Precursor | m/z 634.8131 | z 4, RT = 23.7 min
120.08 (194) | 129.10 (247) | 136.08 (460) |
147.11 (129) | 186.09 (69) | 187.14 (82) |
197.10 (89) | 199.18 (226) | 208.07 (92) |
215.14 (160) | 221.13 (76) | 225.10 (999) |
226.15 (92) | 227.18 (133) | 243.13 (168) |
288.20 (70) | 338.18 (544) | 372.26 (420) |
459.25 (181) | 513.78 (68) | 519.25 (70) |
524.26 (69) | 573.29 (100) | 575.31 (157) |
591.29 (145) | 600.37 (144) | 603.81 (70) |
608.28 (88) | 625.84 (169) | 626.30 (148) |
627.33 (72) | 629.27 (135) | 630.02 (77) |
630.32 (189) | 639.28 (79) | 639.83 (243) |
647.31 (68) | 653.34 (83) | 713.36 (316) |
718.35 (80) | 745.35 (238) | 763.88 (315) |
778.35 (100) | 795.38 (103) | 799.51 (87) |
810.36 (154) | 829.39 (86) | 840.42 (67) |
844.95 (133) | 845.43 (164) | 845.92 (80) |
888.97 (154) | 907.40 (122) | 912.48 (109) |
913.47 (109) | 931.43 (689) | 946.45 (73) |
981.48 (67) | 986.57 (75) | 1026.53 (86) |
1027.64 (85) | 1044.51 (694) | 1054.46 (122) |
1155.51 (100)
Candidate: ILETTSDSYTFEYSNAARDPKK 90%
Calculated mass: 2535.2129 Da; Error: +4.1 ppm; Intensity explained: 27%; Measured neutral mass: 2535.223 Da; Order taken from the database: E3-S6, D7-Y9, Y13-D19, P20-K21
Identified fragments: 120.08 -> immonium F; 129.10 -> y1-18; 136.08 -> immonium Y; 147.11 -> y1; 199.18 -> a2; 227.18 -> b2; 372.26 -> y3; 575.31 -> y10^2; 639.83 -> y11^2; 713.36 -> y12^2; 763.88 -> y13^2; 829.39 -> b8-18; 946.45 -> y16^2

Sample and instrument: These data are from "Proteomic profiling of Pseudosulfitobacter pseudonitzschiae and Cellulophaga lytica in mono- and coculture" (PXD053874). Species listed for the study: Cellulophaga lytica and Pseudosulfitobacter pseudonitzschiae. Experimental condition: material: cells from agar colonies; medium: RMAR agar (1.2% agar). Protease: trypsin. Acquired on Orbitrap Exploris 480 with HCD.